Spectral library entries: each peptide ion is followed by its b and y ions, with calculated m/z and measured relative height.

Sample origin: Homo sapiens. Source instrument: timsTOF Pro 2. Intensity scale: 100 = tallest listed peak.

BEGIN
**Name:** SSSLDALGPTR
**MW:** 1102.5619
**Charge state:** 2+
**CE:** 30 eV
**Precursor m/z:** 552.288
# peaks
	262.103[18] = b3
	276.167[17] = y2
	373.219[8] = y3
	375.187[16] = b4
	430.241[82] = y4
	490.214[23] = b5
	543.325[58] = y5
	561.251[16] = b6
	614.362[61] = y6
	674.336[14] = b7
	729.389[100] = y7
	731.357[16] = b8
	842.473[31] = y8
	929.505[4] = y9
END

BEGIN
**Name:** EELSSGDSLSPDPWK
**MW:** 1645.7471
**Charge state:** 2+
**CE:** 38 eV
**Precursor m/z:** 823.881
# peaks
	259.092[20] = b2
	372.177[36] = b3
	430.245[63] = y3
	459.209[100] = b4
	545.272[40] = y4
	546.241[17] = b5
	603.262[10] = b6
	642.325[59] = y5
	718.289[59] = b7
	729.357[46] = y6
	805.321[19] = b8
	842.441[9] = y7
	929.473[50] = y8
	1005.437[23] = b10
	1044.500[11] = y9
	1101.521[50] = y10
	1188.553[28] = y11
	1275.585[9] = y12
END

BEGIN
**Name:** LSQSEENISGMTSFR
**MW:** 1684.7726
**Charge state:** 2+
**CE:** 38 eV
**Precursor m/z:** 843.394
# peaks
	322.187[13] = y2
	329.182[8] = b3
	409.219[45] = y3
	416.214[30] = b4
	510.267[47] = y4
	545.257[27] = b5
	641.308[8] = y5
	674.299[47] = b6
	698.329[100] = y6
	785.361[87] = y7
	788.342[7] = b7
	898.445[31] = y8
	901.426[24] = b8
	988.458[6] = b9
	1012.488[51] = y9
	1141.531[46] = y10
	1176.520[8] = b11
	1270.573[15] = y11
	1357.605[36] = y12
END

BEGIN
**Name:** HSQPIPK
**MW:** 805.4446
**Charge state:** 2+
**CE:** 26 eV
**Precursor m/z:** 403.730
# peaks
	225.098[52] = b2
	244.166[100] = y2
	353.157[71] = b3
	357.250[48] = y3
	450.210[53] = b4
	454.302[28] = y4
	563.294[94] = b5
	582.361[28] = y5
	660.346[11] = b6
	669.393[23] = y6
END